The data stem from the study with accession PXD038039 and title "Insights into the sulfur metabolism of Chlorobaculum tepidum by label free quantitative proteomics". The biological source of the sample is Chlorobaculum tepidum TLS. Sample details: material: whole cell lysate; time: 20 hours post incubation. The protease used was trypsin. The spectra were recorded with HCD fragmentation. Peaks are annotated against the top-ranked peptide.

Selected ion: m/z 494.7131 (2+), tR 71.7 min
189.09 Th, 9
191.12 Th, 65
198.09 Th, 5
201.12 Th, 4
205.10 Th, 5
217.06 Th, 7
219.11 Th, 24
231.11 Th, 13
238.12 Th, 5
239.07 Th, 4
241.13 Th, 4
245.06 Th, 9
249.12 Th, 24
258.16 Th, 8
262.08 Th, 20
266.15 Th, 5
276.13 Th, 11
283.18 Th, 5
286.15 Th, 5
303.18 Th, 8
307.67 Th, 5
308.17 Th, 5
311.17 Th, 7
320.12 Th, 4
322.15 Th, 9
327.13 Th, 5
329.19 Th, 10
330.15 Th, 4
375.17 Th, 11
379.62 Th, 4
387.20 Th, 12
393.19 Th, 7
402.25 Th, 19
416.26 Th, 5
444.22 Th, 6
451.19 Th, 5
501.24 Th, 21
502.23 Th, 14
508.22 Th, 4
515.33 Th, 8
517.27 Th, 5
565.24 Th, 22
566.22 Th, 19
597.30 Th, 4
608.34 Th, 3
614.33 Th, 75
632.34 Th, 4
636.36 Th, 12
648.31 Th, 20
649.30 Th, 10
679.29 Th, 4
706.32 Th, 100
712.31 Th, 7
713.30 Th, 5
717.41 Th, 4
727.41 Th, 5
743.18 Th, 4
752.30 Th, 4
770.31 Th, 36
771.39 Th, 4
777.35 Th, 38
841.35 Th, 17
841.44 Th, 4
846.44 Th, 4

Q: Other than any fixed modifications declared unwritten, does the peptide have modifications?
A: Yes. The peptide carries the following: oxidation on M7.

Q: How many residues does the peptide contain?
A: The peptide is 8 residues long.

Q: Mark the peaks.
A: a2+ 191.12; b2+ 219.11; y2-CH4SO+ 258.16; b3+ 276.13; int(GFD) 320.12; y2+ 322.15; y3-CH4SO+ 387.20; y3+ 451.19; y4-CH4SO+ 502.23; y4+ 566.22; y5-CH4SO+ 649.30; y6-CH4SO+ 706.32; y5+ 713.30; y6-H2O+ 752.30; y6+ 770.31; y7-CH4SO+ 777.35; y7+ 841.35

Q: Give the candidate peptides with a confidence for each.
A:
1. FAGFDEM[Oxidation]R: 99%
Likely interfering peptide: EFFGDAM[Oxidation]R (2+, m/z 494.71): y3+ 393.19; y4+ 508.22; y5+ 565.24; y6+ 712.31